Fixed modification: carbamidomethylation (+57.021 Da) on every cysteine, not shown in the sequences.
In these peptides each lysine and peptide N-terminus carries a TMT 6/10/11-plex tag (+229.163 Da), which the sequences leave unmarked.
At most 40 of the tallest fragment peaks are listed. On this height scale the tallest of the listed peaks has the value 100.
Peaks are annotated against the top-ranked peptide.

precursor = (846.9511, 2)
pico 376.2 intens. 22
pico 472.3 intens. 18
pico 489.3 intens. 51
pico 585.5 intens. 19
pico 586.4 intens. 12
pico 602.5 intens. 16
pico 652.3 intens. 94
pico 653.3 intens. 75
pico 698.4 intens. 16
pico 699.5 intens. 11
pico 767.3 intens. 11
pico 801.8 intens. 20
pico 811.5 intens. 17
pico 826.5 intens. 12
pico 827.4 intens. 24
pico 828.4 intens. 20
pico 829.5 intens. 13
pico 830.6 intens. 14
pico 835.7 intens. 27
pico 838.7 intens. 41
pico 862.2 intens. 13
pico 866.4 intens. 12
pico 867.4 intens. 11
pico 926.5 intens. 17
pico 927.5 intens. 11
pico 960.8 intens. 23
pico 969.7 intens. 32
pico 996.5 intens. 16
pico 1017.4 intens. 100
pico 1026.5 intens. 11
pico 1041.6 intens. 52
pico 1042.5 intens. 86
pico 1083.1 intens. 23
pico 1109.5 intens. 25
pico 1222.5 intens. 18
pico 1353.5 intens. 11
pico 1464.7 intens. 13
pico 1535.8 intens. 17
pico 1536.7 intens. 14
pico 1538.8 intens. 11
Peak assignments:
652.3 y5
767.3 y6 +D
866.4 y7 +V
472.3 b2 +NQ
585.5 b3 +L
698.4 b4 +L
827.4 b5 +E
926.5 b6 +V
1041.6 b7 +D
489.3 y8-H2O++
602.5 y10-H2O++
927.5 b6 13C
What it could be:
1. NQLLEVDFCIGR | firm
Precursor error: +0.5 ppm
Backbone bonds with an ion: 6 of 11
Species: Homo sapiens
Neutral mass: 1691.888 Da

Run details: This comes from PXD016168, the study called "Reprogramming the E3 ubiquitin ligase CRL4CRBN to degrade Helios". The sample originates from Homo sapiens. Recorded for this sample: run type: fraction series; strain: Jurkat; material: cells; health: T-cell acute lymphoblastic leukemia cell line; time: 4 hours; tmt channels: vehicle (DMSO) x3, ALV1 1 µM, ALV2 1 µM; fraction: 5. Enzyme: trypsin. Measured on Orbitrap Fusion Lumos (CID). Fragments were measured at unit resolution, so match them within 0.5 m/z.